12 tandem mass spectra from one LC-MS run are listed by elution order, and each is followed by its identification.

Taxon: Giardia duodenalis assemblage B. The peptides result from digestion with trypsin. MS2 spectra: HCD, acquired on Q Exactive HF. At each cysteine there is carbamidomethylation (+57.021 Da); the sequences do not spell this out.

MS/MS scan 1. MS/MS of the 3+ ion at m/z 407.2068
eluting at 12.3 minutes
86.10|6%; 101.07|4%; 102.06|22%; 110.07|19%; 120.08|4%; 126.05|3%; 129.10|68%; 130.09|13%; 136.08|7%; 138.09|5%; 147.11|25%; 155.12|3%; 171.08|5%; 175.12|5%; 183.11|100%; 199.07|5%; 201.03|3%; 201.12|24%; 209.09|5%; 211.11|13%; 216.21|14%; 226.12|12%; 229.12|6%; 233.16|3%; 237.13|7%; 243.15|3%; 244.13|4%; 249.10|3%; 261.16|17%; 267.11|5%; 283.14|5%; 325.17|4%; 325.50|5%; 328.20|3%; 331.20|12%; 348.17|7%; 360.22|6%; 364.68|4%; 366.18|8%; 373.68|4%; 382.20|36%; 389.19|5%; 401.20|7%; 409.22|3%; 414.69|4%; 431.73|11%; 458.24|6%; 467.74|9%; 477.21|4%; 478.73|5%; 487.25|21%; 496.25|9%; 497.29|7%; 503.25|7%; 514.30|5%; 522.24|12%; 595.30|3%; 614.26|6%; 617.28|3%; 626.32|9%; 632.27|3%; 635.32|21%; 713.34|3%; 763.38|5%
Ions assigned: {"147.11": "y1", "261.16": "y2", "360.22": "y3", "497.29": "y4", "626.32": "y5", "763.38": "y6", "382.20": "y6^2", "431.73": "y7^2", "496.25": "y8^2", "229.12": "b2", "129.10": "y1-18", "130.09": "y1-17", "243.15": "y2-18", "244.13": "y2-17", "373.68": "y6-17^2", "487.25": "y8-18^2", "211.11": "b2-18", "102.06": "a1", "201.12": "a2", "401.20": "precursor-18^3", "348.17": "EVH-18 internal", "366.18": "EVH internal", "110.07": "immonium H"}
Match: EVEVHEHVNK (prob. 0.99)
Modifications: none; Taxon: Giardia duodenalis; Order not shown by the fragments: E1-V2

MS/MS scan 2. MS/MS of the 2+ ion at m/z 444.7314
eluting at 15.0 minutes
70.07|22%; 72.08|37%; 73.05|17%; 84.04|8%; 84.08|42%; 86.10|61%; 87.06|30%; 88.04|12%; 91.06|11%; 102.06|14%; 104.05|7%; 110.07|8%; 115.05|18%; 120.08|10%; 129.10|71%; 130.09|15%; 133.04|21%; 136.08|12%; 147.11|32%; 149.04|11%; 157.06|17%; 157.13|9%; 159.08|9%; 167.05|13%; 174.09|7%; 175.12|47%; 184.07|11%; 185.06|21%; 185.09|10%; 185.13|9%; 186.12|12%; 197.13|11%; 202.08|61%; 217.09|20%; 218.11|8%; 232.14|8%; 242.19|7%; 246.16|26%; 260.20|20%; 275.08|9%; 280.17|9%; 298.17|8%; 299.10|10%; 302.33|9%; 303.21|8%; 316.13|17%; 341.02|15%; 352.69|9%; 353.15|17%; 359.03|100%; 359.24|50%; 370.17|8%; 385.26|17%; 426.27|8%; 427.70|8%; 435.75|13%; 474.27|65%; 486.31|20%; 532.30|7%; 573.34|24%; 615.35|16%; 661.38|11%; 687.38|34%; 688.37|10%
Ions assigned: {"175.12": "y1", "246.16": "y2", "359.24": "y3", "474.27": "y4", "573.34": "y5", "687.38": "y6", "202.08": "b2", "316.13": "b3", "184.07": "b2-18", "185.06": "b2-17", "299.10": "b3-17", "174.09": "a2", "72.08": "immonium V", "86.10": "immonium L/I", "87.06": "immonium N", "88.04": "immonium D"}
Match: SNNVDIAR (prob. 0.99)
Modifications: none; Order not shown by the fragments: S1-N2
Apparently also in the isolation window: GGCETPLR (2+), giving b2 115.05, b3 275.08, y3 385.26, y4 486.31, y5 615.35

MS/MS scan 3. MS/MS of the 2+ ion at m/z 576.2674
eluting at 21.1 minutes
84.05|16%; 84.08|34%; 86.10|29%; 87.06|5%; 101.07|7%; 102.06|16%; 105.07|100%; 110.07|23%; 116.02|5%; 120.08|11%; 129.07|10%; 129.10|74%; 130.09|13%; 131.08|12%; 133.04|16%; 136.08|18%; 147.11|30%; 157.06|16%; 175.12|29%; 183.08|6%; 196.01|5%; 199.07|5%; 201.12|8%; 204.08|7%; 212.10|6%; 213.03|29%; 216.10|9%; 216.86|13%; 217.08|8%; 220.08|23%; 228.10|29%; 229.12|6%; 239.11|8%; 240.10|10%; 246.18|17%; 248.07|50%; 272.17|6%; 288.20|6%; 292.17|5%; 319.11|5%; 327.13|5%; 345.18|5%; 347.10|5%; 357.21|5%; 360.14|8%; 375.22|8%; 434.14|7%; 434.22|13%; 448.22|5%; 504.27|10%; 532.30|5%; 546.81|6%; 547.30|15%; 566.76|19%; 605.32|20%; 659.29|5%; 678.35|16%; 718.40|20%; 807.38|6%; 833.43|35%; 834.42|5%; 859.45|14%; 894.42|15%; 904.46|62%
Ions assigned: {"147.11": "y1", "246.18": "y2", "375.22": "y3", "504.27": "y4", "605.32": "y5", "718.40": "y6", "833.43": "y7", "904.46": "y8", "248.07": "b2", "319.11": "b3", "129.10": "y1-18", "130.09": "y1-17", "357.21": "y3-18", "220.08": "a2", "347.10": "CAD internal", "360.14": "TEE internal", "84.05": "immonium E-18", "84.08": "immonium K-17", "86.10": "immonium L/I", "102.06": "immonium E", "133.04": "immonium C(cam)"}
Match: SCADLTEEVK (prob. 0.99)
Modifications: only the fixed ones; Taxon: Giardia duodenalis; Order not shown by the fragments: S1-C2

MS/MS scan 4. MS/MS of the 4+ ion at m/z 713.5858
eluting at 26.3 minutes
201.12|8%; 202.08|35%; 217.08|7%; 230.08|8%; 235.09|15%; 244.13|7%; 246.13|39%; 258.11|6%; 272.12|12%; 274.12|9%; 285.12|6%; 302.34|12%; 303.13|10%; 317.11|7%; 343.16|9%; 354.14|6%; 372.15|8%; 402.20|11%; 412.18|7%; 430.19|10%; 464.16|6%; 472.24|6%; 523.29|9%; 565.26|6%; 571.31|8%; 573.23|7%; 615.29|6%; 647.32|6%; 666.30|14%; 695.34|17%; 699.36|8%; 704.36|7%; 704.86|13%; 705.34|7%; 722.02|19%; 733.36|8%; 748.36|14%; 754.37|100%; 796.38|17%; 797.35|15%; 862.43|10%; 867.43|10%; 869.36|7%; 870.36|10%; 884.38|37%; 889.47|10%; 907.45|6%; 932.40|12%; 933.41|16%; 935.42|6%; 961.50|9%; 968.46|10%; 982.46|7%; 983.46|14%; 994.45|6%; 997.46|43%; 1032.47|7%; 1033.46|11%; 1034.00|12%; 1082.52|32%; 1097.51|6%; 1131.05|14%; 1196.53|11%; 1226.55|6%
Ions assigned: {"523.29": "y5", "695.34": "y7", "796.38": "y8", "867.43": "y9", "968.46": "y10", "1097.51": "y11", "1226.55": "y12", "1034.00": "y20^2", "1082.52": "y21^2", "722.02": "y21^3", "1131.05": "y22^2", "754.37": "y22^3", "202.08": "b2", "303.13": "b3", "733.36": "y14-17^2", "285.12": "b3-18", "372.15": "b4-18", "573.23": "b6-18"}
Match: SNTSSNPPGPDSDLKKEETATGDSAAFK (prob. 0.90)
Modifications: none; Order not shown by the fragments: S1-N2, S4-N6, G9-K16, G22-D23, S24-K28
Apparently also in the isolation window: ASDGVLSMTSSSER (2+), giving b5 430.19, y5 565.26, y7 797.35, y8 884.38, y9 997.46

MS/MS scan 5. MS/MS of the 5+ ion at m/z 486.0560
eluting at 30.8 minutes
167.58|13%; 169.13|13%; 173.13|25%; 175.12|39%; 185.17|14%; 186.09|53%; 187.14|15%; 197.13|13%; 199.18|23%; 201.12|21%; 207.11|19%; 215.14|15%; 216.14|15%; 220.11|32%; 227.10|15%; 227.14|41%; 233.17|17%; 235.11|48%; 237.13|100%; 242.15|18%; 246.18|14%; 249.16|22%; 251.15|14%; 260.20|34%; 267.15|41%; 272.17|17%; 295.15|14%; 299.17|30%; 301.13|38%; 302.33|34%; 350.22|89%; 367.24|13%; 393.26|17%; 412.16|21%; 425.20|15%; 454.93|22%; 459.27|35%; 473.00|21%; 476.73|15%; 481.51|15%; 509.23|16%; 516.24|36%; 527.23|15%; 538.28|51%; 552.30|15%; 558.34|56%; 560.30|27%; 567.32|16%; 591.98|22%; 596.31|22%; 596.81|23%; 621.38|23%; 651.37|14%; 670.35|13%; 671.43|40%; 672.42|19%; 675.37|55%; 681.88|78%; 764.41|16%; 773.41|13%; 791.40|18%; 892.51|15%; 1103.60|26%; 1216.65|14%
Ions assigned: {"260.20": "y2", "764.41": "y6", "892.51": "y7", "681.88": "y12^2", "454.93": "y12^3", "237.13": "b2", "350.22": "b3", "538.28": "b5", "527.23": "PEYH internal"}
Match: VHIMGPEYHPGTSKKDELFIK (prob. 0.90)
Modifications: none; Taxon: Giardia duodenalis; Order not shown by the fragments: V1-H2, M4-G5, P6-H9, P10-K14, D16-F19, I20-K21

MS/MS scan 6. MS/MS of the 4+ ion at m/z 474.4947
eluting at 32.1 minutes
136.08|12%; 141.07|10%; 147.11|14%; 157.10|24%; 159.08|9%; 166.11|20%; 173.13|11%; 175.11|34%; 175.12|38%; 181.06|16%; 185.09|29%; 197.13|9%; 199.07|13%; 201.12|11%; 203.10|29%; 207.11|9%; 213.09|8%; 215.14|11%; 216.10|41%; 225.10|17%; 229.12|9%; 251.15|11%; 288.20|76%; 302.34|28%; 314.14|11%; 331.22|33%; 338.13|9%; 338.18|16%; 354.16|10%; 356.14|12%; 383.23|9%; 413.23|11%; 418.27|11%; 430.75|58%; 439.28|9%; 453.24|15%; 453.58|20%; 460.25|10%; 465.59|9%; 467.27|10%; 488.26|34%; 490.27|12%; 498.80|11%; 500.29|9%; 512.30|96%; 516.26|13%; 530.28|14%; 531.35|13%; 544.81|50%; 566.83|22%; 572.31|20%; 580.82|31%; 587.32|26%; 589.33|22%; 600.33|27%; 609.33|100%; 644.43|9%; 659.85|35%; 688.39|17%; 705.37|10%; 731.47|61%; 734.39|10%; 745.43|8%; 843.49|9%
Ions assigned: {"147.11": "y1", "490.27": "y4", "589.33": "y5", "688.39": "y6", "413.23": "y7^2", "530.28": "y9^2", "356.14": "b3", "572.31": "y5-17", "705.37": "y13-17^2", "338.13": "b3-18"}
Match: MSHLPNGVSFHVVTNQK (prob. 0.90)
Modifications: none; Order not shown by the fragments: M1-H3, L4-V8, S9-F10, T14-Q16

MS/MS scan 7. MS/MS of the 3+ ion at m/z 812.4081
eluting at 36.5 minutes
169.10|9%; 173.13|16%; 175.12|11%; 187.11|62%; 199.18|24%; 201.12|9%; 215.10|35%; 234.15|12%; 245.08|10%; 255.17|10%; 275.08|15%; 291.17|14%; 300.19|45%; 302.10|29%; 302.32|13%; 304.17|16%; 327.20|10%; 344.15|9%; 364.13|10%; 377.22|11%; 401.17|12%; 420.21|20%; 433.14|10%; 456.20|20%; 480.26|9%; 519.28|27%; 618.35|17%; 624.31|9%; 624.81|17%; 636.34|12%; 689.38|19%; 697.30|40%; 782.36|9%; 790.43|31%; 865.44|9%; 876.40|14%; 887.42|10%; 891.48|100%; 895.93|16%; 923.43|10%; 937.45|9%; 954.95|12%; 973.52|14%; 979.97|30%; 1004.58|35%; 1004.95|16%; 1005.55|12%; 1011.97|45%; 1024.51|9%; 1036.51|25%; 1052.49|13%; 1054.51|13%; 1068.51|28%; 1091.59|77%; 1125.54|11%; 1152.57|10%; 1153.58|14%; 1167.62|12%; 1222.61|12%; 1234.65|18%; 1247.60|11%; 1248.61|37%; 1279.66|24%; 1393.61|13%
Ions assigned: {"377.22": "y3", "973.52": "y9", "954.95": "y17^2", "1011.97": "y18^2", "1068.51": "y19^2", "187.11": "b2", "300.19": "b3", "923.43": "b17^2", "979.97": "y18-64^2", "169.10": "b2-18"}
Match: SVIINDTDRPGFM[+15.9949]PTNANVMVK (prob. 0.90)
Modifications: oxidation on M13; Order not shown by the fragments: S1-V2, D6-M13, P14-A17, N18-V19, M20-K22
Apparently also in the isolation window: VDEGMSITTAVVEGSK (2+), giving b2 215.10, y2 234.15, y3 291.17, b3 344.15, b4 401.17, y4 420.21, y5 519.28, y6 618.35, y7 689.38, y8 790.43, y9 891.48, y11 1091.59, y13 1279.66

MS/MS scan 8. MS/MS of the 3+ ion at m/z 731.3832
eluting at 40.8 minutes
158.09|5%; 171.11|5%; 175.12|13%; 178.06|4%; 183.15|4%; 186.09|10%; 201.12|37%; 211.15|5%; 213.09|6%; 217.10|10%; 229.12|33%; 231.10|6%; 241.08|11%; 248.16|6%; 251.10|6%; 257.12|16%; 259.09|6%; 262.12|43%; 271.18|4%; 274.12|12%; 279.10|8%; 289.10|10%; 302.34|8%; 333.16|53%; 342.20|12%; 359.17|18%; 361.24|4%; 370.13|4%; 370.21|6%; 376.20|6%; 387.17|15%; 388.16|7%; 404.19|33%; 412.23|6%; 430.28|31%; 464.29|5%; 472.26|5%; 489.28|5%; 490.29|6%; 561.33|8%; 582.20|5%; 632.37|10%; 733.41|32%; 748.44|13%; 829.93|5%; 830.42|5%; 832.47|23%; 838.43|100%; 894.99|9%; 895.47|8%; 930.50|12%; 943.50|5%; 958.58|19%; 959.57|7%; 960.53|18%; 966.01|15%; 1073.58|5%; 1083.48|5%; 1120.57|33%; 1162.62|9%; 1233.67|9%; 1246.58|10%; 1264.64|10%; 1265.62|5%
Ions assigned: {"175.12": "y1", "430.28": "y4", "1264.64": "y12", "838.43": "y16^2", "930.50": "y18^2", "966.01": "y19^2", "262.12": "b2", "333.16": "b3", "404.19": "b4", "158.09": "y1-17", "271.18": "y2-17", "830.42": "y8-18", "829.93": "y16-17^2", "387.17": "b4-17", "376.20": "a4", "183.15": "IP-28 internal", "186.09": "NA internal", "211.15": "IP internal", "257.12": "NAA internal", "370.21": "NAAI internal", "412.23": "PGTR internal"}
Match: FNAAIPGTRPYGVMTADAALR (prob. 0.90)
Modifications: none; Order not shown by the fragments: F1-N2, P6-R9, P10-D17, A18-L20

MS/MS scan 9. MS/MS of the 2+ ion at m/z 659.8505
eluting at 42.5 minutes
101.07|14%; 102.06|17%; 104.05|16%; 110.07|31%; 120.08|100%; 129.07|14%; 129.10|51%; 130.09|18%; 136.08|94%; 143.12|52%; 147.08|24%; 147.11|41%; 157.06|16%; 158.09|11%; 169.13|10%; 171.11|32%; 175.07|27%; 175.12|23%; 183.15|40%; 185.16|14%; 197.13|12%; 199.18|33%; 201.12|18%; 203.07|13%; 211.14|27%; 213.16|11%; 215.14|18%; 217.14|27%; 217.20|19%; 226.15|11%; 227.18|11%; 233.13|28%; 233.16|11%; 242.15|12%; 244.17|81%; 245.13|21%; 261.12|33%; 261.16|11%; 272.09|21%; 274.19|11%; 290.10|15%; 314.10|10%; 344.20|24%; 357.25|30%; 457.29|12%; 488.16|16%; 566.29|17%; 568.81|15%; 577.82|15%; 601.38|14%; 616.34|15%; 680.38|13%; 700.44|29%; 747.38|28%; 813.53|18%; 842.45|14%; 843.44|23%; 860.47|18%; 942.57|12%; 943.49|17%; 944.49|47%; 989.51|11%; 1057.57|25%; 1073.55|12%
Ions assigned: {"147.11": "y1", "244.17": "y2", "357.25": "y3", "601.38": "y5", "700.44": "y6", "813.53": "y7", "942.57": "y8", "616.34": "y11^2", "175.07": "b2", "290.10": "b3", "129.10": "y1-18", "130.09": "y1-17", "226.15": "y2-18", "157.06": "b2-18", "272.09": "b3-18", "488.16": "b5-18", "147.08": "a2", "344.20": "IVM internal", "102.06": "immonium E", "104.05": "immonium M"}
Match: SSDSEIVMILPK (prob. 0.99)
Modifications: none; Order not shown by the fragments: M8-I9

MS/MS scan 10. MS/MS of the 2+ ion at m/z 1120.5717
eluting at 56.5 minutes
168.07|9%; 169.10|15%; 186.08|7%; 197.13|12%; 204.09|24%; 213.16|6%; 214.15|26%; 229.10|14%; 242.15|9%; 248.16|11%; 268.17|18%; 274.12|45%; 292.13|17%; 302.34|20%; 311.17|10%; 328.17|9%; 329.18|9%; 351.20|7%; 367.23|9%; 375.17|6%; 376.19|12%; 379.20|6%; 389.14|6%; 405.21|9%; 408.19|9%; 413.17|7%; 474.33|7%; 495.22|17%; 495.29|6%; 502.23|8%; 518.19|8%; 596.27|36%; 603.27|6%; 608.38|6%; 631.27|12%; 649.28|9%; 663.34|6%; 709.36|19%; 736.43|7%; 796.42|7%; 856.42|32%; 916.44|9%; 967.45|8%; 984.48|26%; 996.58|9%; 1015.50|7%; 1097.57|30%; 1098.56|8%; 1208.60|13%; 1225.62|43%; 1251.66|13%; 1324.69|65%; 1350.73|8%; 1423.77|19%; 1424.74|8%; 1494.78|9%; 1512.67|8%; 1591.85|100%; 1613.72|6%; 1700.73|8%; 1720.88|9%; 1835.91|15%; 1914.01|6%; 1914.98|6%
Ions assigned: {"248.16": "y2", "408.19": "y3", "495.22": "y4", "596.27": "y5", "709.36": "y6", "856.42": "y7", "984.48": "y8", "1097.57": "y9", "1225.62": "y10", "1324.69": "y11", "1423.77": "y12", "1494.78": "y13", "1591.85": "y14", "796.42": "y14^2", "1720.88": "y15", "1835.91": "y16", "292.13": "b3", "405.21": "b4", "649.28": "b6", "916.44": "b9", "1015.50": "b10", "967.45": "y8-17", "1208.60": "y10-17", "274.12": "b3-18", "502.23": "b5-18", "631.27": "b6-18", "169.10": "PA internal", "214.15": "QL-28 internal", "242.15": "QL internal", "268.17": "PAV internal", "367.23": "PAVV internal", "376.19": "FLD internal", "413.17": "DEPA internal", "495.29": "PAVVQ internal", "608.38": "PAVVQL internal"}
Match: GSFLDEPAVVQLQFITSCTK (prob. 0.99)
Modifications: only the fixed ones; Order not shown by the fragments: G1-F3, T19-K20

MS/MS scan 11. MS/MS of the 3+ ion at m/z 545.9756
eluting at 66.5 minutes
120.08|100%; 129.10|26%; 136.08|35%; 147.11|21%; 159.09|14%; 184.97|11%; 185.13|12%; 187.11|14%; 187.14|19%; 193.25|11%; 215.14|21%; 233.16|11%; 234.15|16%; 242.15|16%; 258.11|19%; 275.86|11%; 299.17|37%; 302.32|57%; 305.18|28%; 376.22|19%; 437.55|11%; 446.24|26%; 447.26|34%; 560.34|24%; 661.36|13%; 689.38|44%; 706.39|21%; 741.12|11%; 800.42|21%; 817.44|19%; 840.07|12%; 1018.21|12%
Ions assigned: {"147.11": "y1", "234.15": "y2", "305.18": "y3", "376.22": "y4", "447.26": "y5", "560.34": "y6", "689.38": "y7", "817.44": "y8", "299.17": "b3", "706.39": "b6", "129.10": "y1-18", "800.42": "y8-17", "185.13": "AL internal", "242.15": "IQ internal", "258.11": "QE internal", "120.08": "immonium F"}
Match: INALFFIQELAAASK (prob. 0.98)
Modifications: none; Taxon: Giardia duodenalis; Order not shown by the fragments: I1-A3, L4-F6

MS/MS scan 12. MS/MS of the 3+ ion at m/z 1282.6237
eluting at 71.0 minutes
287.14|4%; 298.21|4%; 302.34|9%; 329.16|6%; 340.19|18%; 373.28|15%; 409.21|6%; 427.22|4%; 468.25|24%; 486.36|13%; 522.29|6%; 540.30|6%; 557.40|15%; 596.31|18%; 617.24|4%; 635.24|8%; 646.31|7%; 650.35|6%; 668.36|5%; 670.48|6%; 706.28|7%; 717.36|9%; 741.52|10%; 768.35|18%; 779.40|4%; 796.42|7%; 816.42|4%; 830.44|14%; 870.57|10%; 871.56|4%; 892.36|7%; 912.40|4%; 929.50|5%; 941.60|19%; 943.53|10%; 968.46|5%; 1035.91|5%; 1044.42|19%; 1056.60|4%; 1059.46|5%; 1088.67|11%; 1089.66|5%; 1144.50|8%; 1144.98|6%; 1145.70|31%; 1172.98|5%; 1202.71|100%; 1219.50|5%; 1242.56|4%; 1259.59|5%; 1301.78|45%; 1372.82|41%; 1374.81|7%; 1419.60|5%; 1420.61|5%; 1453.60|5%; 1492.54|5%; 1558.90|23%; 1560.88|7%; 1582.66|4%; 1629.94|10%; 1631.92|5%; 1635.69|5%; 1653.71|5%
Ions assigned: {"373.28": "y3", "486.36": "y4", "557.40": "y5", "670.48": "y6", "741.52": "y7", "870.57": "y8", "941.60": "y9", "1088.67": "y10", "1145.70": "y11", "1202.71": "y12", "1301.78": "y13", "1372.82": "y14", "1558.90": "y15", "1629.94": "y16", "427.22": "b4", "540.30": "b5", "668.36": "b6", "796.42": "b7", "1259.59": "b12", "1653.71": "b15", "409.21": "b4-18", "522.29": "b5-18", "650.35": "b6-18", "1242.56": "b12-17", "1635.69": "b15-18", "287.14": "SQA internal", "298.21": "LAL internal", "329.16": "AWA internal", "340.19": "IPE internal", "468.25": "PELQ internal", "596.31": "PELQQ internal"}
Match: SIPELQQGDGSFCYASCTSQAWAVGGFAEALALLLK (prob. 0.99)
Modifications: only the fixed ones; Order not shown by the fragments: S1-E4, G8-F12, C13-A15, S16-Q20, L34-K36